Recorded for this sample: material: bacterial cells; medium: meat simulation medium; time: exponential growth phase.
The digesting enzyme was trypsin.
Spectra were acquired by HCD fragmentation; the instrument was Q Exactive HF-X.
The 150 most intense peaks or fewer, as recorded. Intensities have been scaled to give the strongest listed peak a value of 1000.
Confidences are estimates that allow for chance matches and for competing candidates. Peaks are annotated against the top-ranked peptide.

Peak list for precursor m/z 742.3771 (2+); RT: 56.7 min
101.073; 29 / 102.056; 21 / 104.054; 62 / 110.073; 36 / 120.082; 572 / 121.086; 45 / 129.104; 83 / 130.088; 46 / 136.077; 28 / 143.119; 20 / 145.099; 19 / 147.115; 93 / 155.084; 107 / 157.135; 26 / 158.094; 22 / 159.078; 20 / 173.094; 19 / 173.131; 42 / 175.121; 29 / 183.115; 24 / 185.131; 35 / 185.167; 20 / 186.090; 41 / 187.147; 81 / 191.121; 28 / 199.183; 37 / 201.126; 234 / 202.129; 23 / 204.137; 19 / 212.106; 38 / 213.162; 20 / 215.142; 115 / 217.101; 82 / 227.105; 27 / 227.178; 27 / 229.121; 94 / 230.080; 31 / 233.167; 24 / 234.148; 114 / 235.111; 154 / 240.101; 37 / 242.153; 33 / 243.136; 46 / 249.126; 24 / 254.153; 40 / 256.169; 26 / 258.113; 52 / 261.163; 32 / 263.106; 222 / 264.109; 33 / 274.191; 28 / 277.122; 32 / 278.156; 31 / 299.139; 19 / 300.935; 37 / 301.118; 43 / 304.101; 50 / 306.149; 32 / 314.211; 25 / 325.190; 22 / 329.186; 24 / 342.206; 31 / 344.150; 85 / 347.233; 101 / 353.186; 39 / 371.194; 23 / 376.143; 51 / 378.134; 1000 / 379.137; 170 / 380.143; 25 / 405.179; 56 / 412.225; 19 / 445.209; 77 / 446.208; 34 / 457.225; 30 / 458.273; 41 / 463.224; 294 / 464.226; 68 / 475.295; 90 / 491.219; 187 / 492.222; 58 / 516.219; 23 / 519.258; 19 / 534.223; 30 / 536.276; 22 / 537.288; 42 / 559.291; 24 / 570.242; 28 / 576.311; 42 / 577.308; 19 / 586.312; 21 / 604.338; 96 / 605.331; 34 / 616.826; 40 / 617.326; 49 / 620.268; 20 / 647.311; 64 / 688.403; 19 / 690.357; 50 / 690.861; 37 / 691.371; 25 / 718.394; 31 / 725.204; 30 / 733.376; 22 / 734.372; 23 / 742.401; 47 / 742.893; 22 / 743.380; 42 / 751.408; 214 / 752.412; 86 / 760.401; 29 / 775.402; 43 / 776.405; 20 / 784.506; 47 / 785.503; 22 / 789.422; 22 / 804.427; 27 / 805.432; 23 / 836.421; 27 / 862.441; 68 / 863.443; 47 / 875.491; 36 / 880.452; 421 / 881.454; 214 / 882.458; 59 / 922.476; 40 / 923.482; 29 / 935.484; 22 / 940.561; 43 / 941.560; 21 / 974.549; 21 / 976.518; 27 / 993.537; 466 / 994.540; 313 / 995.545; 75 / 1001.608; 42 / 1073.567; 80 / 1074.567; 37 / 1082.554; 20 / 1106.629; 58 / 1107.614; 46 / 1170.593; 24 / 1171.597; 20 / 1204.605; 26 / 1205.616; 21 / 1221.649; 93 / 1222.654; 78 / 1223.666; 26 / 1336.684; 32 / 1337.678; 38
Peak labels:
147.115	y1
234.148	y2
347.233	y3
475.295	y4
604.338	y5
751.408	y6
880.452	y7
993.537	y8
1106.629	y9
1221.649	y10
1336.684	y11
263.106	b2
378.134	b3
491.219	b4
129.104	y1-H2O
130.088	y1-NH3
862.441	y7-H2O
976.518	y8-NH3
235.111	a2
463.224	a4
733.376	precursor-H2O++
173.131	internal-LS-CO
183.115	internal-LS-H2O
199.183	internal-II-CO
201.126	internal-LS
215.142	internal-IE-CO
227.178	internal-II
229.121	internal-DI
240.101	internal-EQ-H2O
242.153	internal-QL
243.136	internal-IE
249.126	internal-EF-CO
258.113	internal-EQ
277.122	internal-EF
329.186	internal-QLS
342.206	internal-DII
344.150	internal-DDI
353.186	internal-EQL-H2O
371.194	internal-EQL
405.179	internal-FEQ
534.223	internal-EFEQ
101.073	immonium Q
102.056	immonium E
120.082	immonium F
121.086	immonium F iso1
202.129	internal-LS iso1
264.109	b2 iso1
379.137	b3 iso1
380.143	b3 iso2
464.226	a4 iso1
492.222	b4 iso1
752.412	y6 iso1
863.443	y7-H2O iso1
881.454	y7 iso1
882.458	y7 iso2
994.540	y8 iso1
995.545	y8 iso2
1222.654	y10 iso1
1223.666	y10 iso2
1337.678	y11 iso1
Shortlist:
#1 FDDIIEFEQLSK (confident, 99%)
PTMs: none | Theoretical neutral mass: 1482.7242 Da | Precursor error: +10.4 ppm | Cleavages seen: 11 of 11 | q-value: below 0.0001 | Neutral mass: 1482.740 Da